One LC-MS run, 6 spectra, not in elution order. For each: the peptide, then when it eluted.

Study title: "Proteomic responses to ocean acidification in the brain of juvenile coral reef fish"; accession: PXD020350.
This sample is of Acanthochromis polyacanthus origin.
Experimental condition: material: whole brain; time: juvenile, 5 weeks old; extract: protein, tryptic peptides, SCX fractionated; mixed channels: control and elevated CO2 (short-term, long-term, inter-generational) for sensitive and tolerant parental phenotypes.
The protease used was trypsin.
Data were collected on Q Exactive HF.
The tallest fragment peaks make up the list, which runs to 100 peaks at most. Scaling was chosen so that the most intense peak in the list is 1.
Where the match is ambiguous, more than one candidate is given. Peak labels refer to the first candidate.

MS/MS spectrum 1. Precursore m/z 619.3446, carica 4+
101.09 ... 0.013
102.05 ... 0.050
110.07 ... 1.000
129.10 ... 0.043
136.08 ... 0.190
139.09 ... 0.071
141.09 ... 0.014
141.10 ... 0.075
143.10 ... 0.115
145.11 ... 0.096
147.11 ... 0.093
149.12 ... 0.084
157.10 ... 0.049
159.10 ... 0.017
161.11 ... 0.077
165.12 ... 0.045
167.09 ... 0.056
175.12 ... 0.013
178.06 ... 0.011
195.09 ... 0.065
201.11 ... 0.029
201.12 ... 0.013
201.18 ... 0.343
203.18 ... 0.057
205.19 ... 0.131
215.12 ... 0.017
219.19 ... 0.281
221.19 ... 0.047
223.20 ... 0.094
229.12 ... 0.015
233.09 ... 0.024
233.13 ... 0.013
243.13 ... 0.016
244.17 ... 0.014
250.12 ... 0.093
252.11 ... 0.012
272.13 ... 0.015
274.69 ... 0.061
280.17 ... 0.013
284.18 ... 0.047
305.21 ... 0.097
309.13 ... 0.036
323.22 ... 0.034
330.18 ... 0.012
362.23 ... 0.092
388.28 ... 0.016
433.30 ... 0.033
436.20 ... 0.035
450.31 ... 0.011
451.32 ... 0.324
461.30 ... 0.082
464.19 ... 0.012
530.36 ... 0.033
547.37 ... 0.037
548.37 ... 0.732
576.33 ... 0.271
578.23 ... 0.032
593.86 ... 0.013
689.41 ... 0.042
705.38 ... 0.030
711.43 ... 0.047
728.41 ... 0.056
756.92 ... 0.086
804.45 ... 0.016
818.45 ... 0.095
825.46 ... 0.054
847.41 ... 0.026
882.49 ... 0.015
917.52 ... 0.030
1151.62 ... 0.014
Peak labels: imm. E = 102.05, imm. H = 110.07, imm. Y = 136.08, int. GH-CO = 167.09, int. GH = 195.09, int. DI-CO = 201.12, int. DI = 229.12, int. IE = 243.13, int. HN = 252.11, y2²⁺ = 274.69, tag ion = 305.21, int. GHN = 309.13, b1 = 362.23, a2 = 433.30, y1 = 451.32, b2 = 461.30, int. PGDGH = 464.19, y2-H2O = 530.36, y2 = 548.37, b3 = 576.33, b8²⁺ = 593.86, b4 = 689.41, y3 = 711.43, b11²⁺ = 728.41, b12²⁺ = 756.92, b5 = 818.45, precursor³⁺ = 825.46, b6 = 917.52
Shortlist:
#1 (itraq8)-GVDIEVLRPGDGHNYPK(itraq8) | 0.99
Retention time: 21.4 min

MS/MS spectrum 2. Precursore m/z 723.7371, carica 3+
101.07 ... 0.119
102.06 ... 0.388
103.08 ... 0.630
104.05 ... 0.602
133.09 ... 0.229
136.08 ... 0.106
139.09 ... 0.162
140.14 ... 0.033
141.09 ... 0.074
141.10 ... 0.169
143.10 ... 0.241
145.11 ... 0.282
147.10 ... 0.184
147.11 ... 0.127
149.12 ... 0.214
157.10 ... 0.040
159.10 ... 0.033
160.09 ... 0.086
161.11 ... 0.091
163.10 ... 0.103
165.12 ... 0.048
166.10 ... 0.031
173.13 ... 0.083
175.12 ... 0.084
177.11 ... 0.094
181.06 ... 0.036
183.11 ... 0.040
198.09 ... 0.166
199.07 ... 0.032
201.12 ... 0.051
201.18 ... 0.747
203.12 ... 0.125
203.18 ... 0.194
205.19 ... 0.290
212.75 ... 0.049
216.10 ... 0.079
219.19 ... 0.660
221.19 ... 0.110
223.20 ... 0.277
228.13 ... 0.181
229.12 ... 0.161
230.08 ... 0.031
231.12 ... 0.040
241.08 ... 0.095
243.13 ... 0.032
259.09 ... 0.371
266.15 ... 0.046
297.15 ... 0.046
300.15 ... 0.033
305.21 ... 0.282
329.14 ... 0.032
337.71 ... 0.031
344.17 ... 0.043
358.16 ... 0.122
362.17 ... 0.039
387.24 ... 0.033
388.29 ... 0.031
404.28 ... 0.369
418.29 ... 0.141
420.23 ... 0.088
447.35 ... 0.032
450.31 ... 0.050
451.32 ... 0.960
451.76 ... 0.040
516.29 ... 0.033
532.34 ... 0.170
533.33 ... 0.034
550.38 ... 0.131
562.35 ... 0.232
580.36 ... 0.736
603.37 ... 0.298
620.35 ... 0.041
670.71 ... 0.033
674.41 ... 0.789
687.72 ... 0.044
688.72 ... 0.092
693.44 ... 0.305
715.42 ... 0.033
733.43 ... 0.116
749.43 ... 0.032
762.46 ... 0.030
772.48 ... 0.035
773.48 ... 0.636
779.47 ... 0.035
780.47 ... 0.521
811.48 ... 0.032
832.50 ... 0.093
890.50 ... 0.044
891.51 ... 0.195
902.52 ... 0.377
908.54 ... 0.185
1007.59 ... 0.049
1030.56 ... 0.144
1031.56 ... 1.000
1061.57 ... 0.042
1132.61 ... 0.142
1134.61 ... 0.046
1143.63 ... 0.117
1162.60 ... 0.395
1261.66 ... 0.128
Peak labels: imm. Q = 101.07, imm. E = 102.06, imm. M = 104.05, int. SL-CO = 173.13, int. SL-H2O = 183.11, int. QS-H2O = 198.09, int. SL = 201.12, int. MV-CO = 203.12, int. QS = 216.10, int. VQ = 228.13, int. VE = 229.12, int. MV = 231.12, int. EE-H2O = 241.08, int. LE = 243.13, int. EE = 259.09, int. AVE = 300.15, tag ion = 305.21, int. VEE = 358.16, b1 = 404.28, y1 = 451.32, b2 = 532.34, y2-H2O = 562.35, y2 = 580.36, b3 = 603.37, b4 = 674.41, y3 = 693.44, y4-H2O = 762.46, b5 = 773.48, y4 = 780.47, y5-NH3 = 891.51, b6 = 902.52, y5 = 908.54, y6 = 1007.59, b7 = 1031.56, a8 = 1134.61, b8 = 1162.60
Shortlist:
#1 (itraq8)-VQAAVEEMVQSLEK(itraq8) | 0.99
Retention time: 43.0 min

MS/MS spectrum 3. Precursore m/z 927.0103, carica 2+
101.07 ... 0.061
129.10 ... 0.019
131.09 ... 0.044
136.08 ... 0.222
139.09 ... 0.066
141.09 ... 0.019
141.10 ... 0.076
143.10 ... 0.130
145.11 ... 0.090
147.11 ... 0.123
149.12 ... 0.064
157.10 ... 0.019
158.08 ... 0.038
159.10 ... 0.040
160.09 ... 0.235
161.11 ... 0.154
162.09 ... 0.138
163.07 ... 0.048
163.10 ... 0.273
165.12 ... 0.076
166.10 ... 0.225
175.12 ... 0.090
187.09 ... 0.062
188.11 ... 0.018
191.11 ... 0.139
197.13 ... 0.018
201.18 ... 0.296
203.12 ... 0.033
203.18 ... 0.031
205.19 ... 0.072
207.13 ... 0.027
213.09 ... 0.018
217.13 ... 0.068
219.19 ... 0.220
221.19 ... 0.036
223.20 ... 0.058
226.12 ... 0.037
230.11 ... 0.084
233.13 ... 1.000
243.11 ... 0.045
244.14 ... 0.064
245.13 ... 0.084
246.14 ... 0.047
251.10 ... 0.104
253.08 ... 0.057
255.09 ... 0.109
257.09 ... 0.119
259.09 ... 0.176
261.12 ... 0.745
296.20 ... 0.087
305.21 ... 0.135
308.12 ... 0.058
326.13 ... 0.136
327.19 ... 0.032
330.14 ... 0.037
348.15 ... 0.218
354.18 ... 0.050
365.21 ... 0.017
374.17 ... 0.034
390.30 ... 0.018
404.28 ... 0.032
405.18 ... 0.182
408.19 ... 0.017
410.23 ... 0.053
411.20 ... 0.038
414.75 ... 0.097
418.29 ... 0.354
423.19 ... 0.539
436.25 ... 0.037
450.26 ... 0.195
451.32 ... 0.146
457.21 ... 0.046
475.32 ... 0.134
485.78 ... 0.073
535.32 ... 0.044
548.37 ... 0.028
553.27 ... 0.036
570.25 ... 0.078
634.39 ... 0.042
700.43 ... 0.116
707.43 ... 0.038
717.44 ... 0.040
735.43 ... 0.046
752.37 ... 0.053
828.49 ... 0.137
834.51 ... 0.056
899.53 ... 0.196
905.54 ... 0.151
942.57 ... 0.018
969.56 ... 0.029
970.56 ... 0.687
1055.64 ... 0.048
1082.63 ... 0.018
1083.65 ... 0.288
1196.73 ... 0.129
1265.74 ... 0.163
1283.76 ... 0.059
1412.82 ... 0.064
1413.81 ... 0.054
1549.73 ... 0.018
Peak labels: imm. Q = 101.07, imm. Y = 136.08, y2 = 163.07, tag ion = 305.21, y3-H2O = 308.12, y3 = 326.13, int. PYS = 348.15, int. PQQ = 354.18, a1 = 390.30, y4-H2O = 405.18, int. FPY = 408.19, int. GPQQ = 411.20, b1 = 418.29, y4 = 423.19, b2 = 475.32, y5 = 570.25, b4 = 700.43, y7-H2O = 752.37, b5 = 828.49, b6 = 899.53, a7 = 942.57, b7 = 970.56, a8 = 1055.64, b8 = 1083.65, b9 = 1196.73, b10-H2O = 1265.74, b10 = 1283.76, b11-H2O = 1412.82, b11-NH3 = 1413.81
Shortlist:
#1 (itraq8)-LGPQQAAILSFPYSG | 0.99
Retention time: 39.7 min

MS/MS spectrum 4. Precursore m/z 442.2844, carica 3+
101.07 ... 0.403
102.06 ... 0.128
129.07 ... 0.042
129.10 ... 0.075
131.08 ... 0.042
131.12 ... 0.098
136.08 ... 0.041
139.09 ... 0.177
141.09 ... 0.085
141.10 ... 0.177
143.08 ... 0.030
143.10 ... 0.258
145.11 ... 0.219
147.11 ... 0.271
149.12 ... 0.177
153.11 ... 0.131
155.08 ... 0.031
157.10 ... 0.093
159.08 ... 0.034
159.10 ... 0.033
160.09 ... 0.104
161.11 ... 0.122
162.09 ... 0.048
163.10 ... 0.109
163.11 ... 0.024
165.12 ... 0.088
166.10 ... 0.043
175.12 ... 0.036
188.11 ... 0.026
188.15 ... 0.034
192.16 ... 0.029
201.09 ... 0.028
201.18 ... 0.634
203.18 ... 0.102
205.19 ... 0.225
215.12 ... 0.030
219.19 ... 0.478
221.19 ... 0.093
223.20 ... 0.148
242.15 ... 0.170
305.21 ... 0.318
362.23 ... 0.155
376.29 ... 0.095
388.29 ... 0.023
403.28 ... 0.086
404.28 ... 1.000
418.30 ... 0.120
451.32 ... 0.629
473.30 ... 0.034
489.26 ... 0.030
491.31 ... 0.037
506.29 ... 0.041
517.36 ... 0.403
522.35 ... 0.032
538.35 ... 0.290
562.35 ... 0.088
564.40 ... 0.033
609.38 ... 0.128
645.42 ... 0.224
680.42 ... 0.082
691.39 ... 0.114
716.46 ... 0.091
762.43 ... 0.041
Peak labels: imm. Q = 101.07, tag ion = 305.21, a1 = 376.29, b1 = 404.28, y1 = 451.32, b2 = 517.36, y2 = 538.35, y3 = 609.38, b3 = 645.42, y4 = 680.42, b4 = 716.46
Shortlist:
#1 (itraq8)-VLQAASK(itraq8) | 0.99
Retention time: 17.1 min

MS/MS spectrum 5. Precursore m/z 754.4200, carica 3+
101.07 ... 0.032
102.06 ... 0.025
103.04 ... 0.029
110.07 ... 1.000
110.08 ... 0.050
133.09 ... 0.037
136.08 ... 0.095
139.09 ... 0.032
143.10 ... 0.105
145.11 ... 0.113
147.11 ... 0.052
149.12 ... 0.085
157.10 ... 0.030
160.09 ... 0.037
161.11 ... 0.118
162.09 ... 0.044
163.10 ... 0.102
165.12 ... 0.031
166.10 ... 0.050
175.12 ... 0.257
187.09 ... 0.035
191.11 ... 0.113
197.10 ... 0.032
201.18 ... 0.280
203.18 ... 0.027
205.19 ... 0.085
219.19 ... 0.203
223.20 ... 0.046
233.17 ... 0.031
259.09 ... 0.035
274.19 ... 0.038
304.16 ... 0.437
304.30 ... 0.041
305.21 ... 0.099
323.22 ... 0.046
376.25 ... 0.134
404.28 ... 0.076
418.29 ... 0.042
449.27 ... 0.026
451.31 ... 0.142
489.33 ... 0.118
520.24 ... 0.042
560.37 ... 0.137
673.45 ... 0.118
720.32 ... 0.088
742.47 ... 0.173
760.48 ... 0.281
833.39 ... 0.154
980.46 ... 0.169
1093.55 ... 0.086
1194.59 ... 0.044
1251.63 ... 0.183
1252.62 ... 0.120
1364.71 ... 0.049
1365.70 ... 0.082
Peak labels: imm. E = 102.06, imm. H = 110.07, y1 = 175.12, y2 = 304.16, tag ion = 305.21, b1 = 376.25, b6²⁺ = 449.27, b2 = 489.33, y4 = 520.24, b3 = 560.37, b4 = 673.45, y6 = 720.32, b5-H2O = 742.47, b5 = 760.48, y7 = 833.39, y8 = 980.46, y9 = 1093.55, y10 = 1194.59, y11 = 1251.63, y12 = 1364.71
Shortlist:
#1 (itraq8)-AIALSHLGTLFIAETDER | 0.99
Retention time: 37.7 min

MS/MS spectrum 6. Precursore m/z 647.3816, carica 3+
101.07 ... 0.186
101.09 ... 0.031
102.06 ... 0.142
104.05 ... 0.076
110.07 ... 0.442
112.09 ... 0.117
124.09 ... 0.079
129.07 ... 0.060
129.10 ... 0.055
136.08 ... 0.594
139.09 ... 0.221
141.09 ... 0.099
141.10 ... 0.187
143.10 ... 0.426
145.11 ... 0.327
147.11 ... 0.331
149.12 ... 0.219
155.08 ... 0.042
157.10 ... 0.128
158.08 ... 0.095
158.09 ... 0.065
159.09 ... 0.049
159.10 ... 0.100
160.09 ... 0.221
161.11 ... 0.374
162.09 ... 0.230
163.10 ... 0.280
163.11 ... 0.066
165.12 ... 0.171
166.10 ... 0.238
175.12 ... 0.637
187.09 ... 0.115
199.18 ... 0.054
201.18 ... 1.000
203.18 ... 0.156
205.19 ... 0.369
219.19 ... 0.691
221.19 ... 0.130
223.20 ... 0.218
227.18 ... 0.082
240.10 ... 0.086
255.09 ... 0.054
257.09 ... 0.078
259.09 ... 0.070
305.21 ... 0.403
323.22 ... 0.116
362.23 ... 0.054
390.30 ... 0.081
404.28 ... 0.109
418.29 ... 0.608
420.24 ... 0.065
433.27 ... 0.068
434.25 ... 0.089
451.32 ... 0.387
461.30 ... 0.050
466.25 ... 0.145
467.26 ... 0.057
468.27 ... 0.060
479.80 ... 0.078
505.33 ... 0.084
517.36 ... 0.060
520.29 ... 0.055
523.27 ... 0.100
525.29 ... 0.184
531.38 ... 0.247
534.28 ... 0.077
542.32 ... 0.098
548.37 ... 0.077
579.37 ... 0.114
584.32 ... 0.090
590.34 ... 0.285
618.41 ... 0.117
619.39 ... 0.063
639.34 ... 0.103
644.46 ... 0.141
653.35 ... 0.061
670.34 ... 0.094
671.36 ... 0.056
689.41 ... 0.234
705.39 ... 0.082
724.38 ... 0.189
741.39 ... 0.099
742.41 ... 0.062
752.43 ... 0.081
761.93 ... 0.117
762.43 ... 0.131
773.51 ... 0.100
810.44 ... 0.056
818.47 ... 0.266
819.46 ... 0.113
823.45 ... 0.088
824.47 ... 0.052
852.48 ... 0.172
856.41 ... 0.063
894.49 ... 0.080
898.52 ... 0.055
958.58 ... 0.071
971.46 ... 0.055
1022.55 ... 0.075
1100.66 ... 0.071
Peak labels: imm. Q = 101.07, imm. E = 102.06, imm. R-NH3 = 112.09, y1-NH3 = 158.09, y1 = 175.12, tag ion = 305.21, a1 = 390.30, b1 = 418.29, y10²⁺ = 520.29, y4-NH3 = 525.29, b2 = 531.38, y4 = 542.32, y11²⁺ = 584.32, b3 = 644.46, y5-NH3 = 653.35, y13²⁺ = 705.39, y6-NH3 = 724.38, y14²⁺ = 761.93, y14²⁺ iso1 = 762.43, b4 = 773.51, y7-NH3 = 823.45, y8-NH3 = 894.49, b6 = 958.58, y10-NH3 = 1022.55, b8 = 1100.66
Shortlist:
#1 (itraq8)-LLLEQGAAVAQPNRR | 0.99
Retention time: 22.1 min